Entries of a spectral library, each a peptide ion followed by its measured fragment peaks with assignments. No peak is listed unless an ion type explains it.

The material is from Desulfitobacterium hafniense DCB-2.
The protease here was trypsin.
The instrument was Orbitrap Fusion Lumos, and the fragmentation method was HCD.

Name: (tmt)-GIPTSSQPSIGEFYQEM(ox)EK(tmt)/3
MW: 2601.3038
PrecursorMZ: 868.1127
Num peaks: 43
101.0713 63 immonium Q
120.0811 285 immonium F
136.0761 236 immonium Y
157.0976 94 PS-CO internal
167.0819 188 PS-H2O internal
185.0925 187 PS internal
187.0718 69 GE internal
216.0983 75 SQ internal
230.1707 382 tag ion
287.1925 321 b_1
292.1300 64 YQ internal
334.1406 81 GEF internal
355.1984 61 PSIG internal
372.2822 310 a_2
376.2773 390 y_1
400.2772 999 b_2
484.2419 49 PSIGE internal
487.3085 65 y_2-H2O
505.3200 223 y_2
570.3845 54 a_4
580.3671 123 b_4-H2O
588.3577 270 y_3-CH4SO
598.3781 259 b_4
652.3558 87 y_3
657.4147 76 a_5
667.3994 116 b_5-H2O
685.4099 330 b_5
717.4006 319 y_4-CH4SO
744.4485 122 a_6
754.4312 141 b_6-H2O
772.4421 261 b_6
781.3980 99 y_4
845.4583 160 y_5-CH4SO
872.5060 252 a_7
882.4911 126 b_7-H2O
900.5012 606 b_7
909.4565 84 y_5
1008.5214 198 y_6-CH4SO
1066.5767 130 b_9-H2O
1072.5223 68 y_6
1084.5856 110 b_9
1155.5892 125 y_7-CH4SO
1341.6542 141 y_9-CH4SO
Estimated confidence: high, 99%

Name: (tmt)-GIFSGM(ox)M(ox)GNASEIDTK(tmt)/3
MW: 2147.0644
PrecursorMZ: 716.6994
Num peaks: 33
186.0880 42 NA internal
189.0876 54 SE-CO internal
205.0649 87 GM(ox) internal
217.0827 97 SE internal
230.1711 474 tag ion
287.1930 130 b_1
319.1086 88 M(ox)GN internal
372.2829 227 a_2
376.2778 391 y_1
400.2781 426 b_2
459.3155 47 y_2-H2O
477.3264 956 y_2
519.3527 110 a_3
547.3477 396 b_3
574.3433 116 y_3-H2O
592.3541 860 y_3
606.3850 80 a_4
634.3802 332 b_4
663.4067 60 a_5
687.4284 41 y_4-H2O
691.4019 999 b_5
705.4388 506 y_4
774.4398 295 b_6-CH4SO
816.4719 123 y_5-H2O
834.4825 278 y_5
838.4384 515 b_6
903.5045 62 y_6-H2O
921.5146 402 y_6
978.4988 62 b_8-CH4SO
985.4748 45 b_7
992.5526 156 y_7
1042.4968 65 b_8
1092.5425 52 b_9-CH4SO
Estimated confidence: high, 99%

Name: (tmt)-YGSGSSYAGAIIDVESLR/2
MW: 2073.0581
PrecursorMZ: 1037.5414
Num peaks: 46
136.0760 136 immonium Y
158.0927 92 y_1-NH3
173.1290 55 SL-CO internal
175.1193 362 y_1
201.1237 68 SL internal
229.1190 40 ID internal
230.1707 737 tag ion
271.1768 57 y_2-NH3
288.2036 63 y_2
316.1512 44 VES internal
358.2099 82 y_3-NH3
365.2403 133 a_1
375.2361 337 y_3
393.2354 181 b_1
450.2572 128 b_2
504.2781 72 y_4
509.2936 83 a_3
537.2895 112 b_3
594.3101 54 b_4
603.3472 999 y_5
653.3482 68 a_5
681.3425 142 b_5
701.3456 109 y_6-NH3
718.3756 72 y_6
740.3799 88 a_6
750.3641 82 b_6-H2O
768.3755 228 b_6
814.4290 41 y_7-NH3
831.4595 104 y_7
903.4434 153 a_7
913.4243 50 b_7-H2O
931.4378 224 b_7
1002.4768 155 b_8
1059.4978 271 b_9
1072.6022 134 y_10
1102.5424 93 a_10
1130.5342 537 b_10
1143.6395 149 y_11
1243.6177 148 b_11
1306.7010 91 y_12
1356.7017 57 b_12
1393.7311 122 y_13
1471.7264 175 b_13
1480.7716 39 y_14
1537.7882 44 y_15
1681.8380 143 y_17
Estimated confidence: high, 99%

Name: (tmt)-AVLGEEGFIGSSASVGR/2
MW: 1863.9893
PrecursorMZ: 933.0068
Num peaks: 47
112.0872 39 immonium R-NH3
120.0811 135 immonium F
158.0928 93 y_1-NH3
175.1194 213 y_1
187.0718 48 GE internal
215.1145 96 y_2-NH3
230.1708 743 tag ion
232.1411 73 y_2
273.2133 401 a_1
301.2084 999 b_1
314.1835 51 y_3-NH3
316.1151 42 GEE internal
331.2098 64 y_3
372.2824 317 a_2
400.2775 778 b_2
401.2176 42 y_4-NH3
418.2425 79 y_4
485.3669 77 a_3
489.2799 72 y_5
513.3621 297 b_3
570.3836 167 b_4
576.3123 77 y_6
663.3444 67 y_7
671.4321 116 a_5
699.4268 258 b_5
720.3661 208 y_8
800.4745 64 a_6
828.4700 213 b_6
833.4507 131 y_9
885.4916 475 b_7
924.0006 106 prec-H2O(2+)
980.5193 89 y_10
1004.5655 196 a_8
1019.5311 45 y_11-H2O
1032.5605 492 b_8
1037.5413 501 y_11
1145.6445 122 b_9
1148.5737 77 y_12-H2O
1166.5840 315 y_12
1202.6663 67 b_10
1289.6992 36 b_11
1295.6265 102 y_13
1334.6389 56 y_14-H2O
1352.6484 591 y_14
1447.7290 57 y_15-H2O
1465.7328 476 y_15
1564.8004 272 y_16
Estimated confidence: high, 99%

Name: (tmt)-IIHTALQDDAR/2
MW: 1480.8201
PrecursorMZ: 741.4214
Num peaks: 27
110.0717 173 immonium H
158.0930 110 y_1-NH3
175.1196 255 y_1
229.1306 75 y_2-NH3
230.1711 865 tag ion
244.0938 46 QD internal
246.1570 999 y_2
251.1518 81 IH internal
315.2609 297 a_1
343.2558 478 b_1
344.1583 46 y_3-NH3
361.1844 197 y_3
383.2465 48 b_5(2+)
428.3474 57 a_2
456.3409 326 b_2
565.4034 51 a_3
593.3999 199 b_3
694.4473 93 b_4
765.4863 138 b_5
788.3939 161 y_7
878.5657 72 b_6
889.4418 217 y_8
1008.4929 51 y_9-H2O
1026.5001 354 y_9
1121.6625 62 b_8
1139.5859 381 y_10
1236.6844 136 b_9
Estimated confidence: high, 99%